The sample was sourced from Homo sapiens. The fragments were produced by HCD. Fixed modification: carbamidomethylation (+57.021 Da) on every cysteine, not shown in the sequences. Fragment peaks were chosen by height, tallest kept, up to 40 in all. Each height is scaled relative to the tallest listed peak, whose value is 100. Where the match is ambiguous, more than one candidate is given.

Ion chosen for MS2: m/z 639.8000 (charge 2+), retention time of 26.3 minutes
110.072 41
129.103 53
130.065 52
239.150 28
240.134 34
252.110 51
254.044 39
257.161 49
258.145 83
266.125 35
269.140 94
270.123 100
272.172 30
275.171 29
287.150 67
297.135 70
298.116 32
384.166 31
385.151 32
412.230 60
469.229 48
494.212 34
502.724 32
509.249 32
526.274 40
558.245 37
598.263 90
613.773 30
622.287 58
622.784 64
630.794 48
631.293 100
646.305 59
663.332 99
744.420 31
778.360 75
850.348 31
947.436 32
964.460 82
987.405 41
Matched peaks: 275.17: y2 | 412.23: y3 | 526.27: y4 | 663.33: y5 | 778.36: y6 | 964.46: y8 | 502.72: b8 2+ | 129.10: y1-H2O | 257.16: y2-H2O | 258.15: y2-NH3 | 509.25: y4-NH3 | 646.31: y5-NH3 | 947.44: y8-NH3 | 297.14: b2-H2O | 298.12: b2-NH3 | 384.17: b3-H2O | 385.15: b3-NH3 | 598.26: b5-H2O | 850.35: b7-NH3 | 987.41: b8-NH3 | 494.21: b8-NH3 2+ | 287.15: a2 | 630.79: prec-H2O 2+ | 631.29: prec-NH3 2+ | 252.11: int. HN | 266.13: int. HQ | 110.07: immonium H
Leading candidate: QWSVDHNHQK 99%
Modified residues: none; Elemental formula: C55H79N19O17; Calculated monoisotopic mass: 1277.5901 Da; Precursor mass error: -3.7 ppm; Share of listed intensity explained: 69%; From protein: Exonuclease 3'-5' domain-containing protein 2 (EXD2, Q9NVH0); Precursor neutral mass: 1277.585 Da; Residues whose order the peaks leave open: Q1-W2, S3-V4, Q9-K10